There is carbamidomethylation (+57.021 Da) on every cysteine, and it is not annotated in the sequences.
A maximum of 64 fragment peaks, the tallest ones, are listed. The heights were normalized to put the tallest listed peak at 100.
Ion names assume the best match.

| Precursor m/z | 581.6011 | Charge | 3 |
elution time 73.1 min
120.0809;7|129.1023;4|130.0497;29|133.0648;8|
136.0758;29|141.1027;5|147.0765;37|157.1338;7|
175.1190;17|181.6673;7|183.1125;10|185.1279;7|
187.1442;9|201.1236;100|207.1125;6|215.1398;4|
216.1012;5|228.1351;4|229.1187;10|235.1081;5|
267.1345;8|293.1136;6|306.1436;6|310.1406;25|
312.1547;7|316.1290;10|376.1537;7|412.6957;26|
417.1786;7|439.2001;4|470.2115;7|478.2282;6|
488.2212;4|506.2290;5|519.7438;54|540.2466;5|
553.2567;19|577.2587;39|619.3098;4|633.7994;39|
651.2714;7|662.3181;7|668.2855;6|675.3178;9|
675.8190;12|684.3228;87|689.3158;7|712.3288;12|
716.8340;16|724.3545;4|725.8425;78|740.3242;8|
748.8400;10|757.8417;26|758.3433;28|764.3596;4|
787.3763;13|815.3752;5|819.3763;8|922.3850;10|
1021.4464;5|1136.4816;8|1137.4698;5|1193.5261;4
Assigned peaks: F immonium 120.08 | y1 175.12 | int(TL-CO) 187.14 | a2 201.12 | int(TL) 215.14 | b2 229.12 | b3-CH4SO 312.15 | b3 376.15 | y6^2+ 412.70 | y7^2+ 470.21 | y8^2+ 519.74 | y4 553.26 | y9^2+ 577.26 | y10^2+ 633.80 | y5 668.29 | y11-H2O^2+ 675.32 | y11-H2O^2+ isotope 675.82 | y11^2+ 684.32 | y12-CH4SO^2+ 725.84 | b12-H2O^2+ 740.32 | y12-H2O^2+ 748.84 | y12^2+ 757.84 | y12^2+ isotope 758.34 | y7-NH3 922.39 | y8-NH3 1021.45 | y9-NH3 1136.48
Proposed peptide: DLM(ox)TLDVDRDCFAR (confidence 0.99)
Molecular formula: C71H115N21O26S2
Explained intensity: 65%
Backbone bonds with an ion: 10 of 13
Protein's organism: Mycobacterium tuberculosis
Precursor neutral mass: 1741.781 Da

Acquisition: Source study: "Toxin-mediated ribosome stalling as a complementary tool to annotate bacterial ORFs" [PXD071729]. The sample analysed here came from Mycobacterium tuberculosis H37Rv. The enzyme used for digestion was trypsin. Acquisition was done on Orbitrap Eclipse.